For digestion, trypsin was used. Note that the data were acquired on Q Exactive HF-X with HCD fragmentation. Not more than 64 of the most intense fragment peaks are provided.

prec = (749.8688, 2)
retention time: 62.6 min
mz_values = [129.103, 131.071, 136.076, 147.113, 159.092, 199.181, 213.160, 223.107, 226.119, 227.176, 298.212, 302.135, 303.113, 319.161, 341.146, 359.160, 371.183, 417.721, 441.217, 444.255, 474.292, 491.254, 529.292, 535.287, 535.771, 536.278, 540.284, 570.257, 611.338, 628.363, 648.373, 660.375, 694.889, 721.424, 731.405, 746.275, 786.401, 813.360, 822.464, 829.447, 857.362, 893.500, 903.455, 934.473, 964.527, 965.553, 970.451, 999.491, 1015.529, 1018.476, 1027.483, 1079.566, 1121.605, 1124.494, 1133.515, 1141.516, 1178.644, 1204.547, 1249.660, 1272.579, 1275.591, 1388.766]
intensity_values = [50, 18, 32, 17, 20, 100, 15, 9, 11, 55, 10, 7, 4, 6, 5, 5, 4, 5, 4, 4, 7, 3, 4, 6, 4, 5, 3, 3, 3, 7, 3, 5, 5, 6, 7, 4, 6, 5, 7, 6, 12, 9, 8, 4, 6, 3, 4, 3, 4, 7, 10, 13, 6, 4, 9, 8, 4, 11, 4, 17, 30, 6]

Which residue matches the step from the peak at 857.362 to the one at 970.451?
Gap of 113.089 observed, consistent with residue mass 113.084 for leucine or isoleucine (L/I).

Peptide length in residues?
Length: 13 residues.

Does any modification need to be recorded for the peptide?
No.

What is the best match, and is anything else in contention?
#1 IIMNGLSAEEYMK (prob. 99%)

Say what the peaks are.
y1 at 147.113, y3 at 441.217, y4 at 570.257, y7 at 857.362, y8 at 970.451, y9 at 1027.483, y10 at 1141.516, y11 at 1272.579, b2 at 227.176, y1-H2O at 129.103, y10-NH3 at 1124.494, b11-NH3 at 1204.547, a2 at 199.181, MNG internal at 303.113, immonium Y at 136.076

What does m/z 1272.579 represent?
Ion: y11. m/z: 1272.579. Corresponds to the last 11 residues (MNGLSAEEYMK), charge 1+.

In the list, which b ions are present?
b2.